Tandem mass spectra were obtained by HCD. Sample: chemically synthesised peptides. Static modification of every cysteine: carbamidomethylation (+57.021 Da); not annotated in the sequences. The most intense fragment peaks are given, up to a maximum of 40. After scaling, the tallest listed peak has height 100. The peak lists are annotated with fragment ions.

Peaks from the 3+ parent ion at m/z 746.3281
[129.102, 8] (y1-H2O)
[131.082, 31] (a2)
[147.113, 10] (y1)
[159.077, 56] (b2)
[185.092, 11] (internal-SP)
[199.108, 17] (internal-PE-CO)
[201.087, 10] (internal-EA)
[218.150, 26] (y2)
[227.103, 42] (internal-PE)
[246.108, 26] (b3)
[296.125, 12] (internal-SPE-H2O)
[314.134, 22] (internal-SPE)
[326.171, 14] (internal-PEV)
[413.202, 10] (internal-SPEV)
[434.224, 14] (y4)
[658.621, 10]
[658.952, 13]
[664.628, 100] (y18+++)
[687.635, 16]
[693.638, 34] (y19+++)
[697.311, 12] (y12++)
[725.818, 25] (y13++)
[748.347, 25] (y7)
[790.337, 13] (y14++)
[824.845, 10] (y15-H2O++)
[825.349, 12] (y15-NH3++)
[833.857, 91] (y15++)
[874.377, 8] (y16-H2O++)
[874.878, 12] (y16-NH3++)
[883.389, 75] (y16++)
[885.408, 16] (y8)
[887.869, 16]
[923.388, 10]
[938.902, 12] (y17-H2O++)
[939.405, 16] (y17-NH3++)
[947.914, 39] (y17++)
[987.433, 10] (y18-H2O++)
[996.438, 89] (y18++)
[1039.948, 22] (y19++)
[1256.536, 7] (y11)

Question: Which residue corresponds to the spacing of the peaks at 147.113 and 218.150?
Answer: Here the gap is 71.037, a match for alanine (A) with its residue mass of 71.037.

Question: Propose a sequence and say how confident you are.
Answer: SASPEVSEGHENQHGQESEAK
ID confidence: near certain